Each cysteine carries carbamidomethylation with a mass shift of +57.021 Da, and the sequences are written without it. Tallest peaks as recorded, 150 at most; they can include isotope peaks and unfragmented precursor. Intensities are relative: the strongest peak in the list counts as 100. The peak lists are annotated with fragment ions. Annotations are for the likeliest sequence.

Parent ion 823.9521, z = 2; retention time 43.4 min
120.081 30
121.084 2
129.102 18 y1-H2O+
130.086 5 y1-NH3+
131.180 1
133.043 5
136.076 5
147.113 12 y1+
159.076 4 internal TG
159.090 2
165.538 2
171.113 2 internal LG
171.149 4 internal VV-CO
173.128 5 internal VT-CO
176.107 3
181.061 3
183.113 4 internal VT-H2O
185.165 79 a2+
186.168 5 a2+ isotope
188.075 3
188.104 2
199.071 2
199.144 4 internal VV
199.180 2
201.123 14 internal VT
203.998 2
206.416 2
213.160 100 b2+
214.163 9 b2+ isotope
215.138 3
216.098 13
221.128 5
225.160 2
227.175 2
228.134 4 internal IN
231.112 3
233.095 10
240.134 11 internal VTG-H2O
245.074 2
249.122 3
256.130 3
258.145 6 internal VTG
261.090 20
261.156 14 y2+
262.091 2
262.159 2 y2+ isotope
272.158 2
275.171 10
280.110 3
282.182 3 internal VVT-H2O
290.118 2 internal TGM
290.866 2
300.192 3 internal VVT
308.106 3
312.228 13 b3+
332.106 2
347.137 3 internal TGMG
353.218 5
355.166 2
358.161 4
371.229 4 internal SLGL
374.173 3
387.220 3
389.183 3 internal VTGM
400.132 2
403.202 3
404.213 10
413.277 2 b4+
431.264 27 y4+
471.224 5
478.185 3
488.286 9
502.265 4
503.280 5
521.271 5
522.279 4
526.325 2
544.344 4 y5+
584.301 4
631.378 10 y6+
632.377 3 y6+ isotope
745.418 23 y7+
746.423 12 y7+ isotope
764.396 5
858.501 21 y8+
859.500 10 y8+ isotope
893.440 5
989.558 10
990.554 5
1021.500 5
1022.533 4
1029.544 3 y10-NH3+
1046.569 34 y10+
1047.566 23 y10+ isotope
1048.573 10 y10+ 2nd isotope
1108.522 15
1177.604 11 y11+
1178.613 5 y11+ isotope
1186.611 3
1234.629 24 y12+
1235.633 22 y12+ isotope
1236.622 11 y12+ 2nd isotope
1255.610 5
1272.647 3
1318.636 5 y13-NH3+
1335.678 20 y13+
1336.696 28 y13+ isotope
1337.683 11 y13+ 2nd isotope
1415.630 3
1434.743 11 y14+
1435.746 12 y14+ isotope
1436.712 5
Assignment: IVVTGMGMINSLGLNK
Est. probability: 99%
PTMs: none
Intensity explained: 69%
Observed mass: 1645.890 Da

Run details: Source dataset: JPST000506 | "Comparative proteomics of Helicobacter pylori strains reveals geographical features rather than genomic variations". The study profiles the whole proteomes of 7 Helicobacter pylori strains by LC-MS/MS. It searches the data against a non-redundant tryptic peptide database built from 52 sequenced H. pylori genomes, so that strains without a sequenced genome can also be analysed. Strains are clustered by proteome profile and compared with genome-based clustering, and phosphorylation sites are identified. The sample: organism: Helicobacter pylori. The digesting enzyme was trypsin.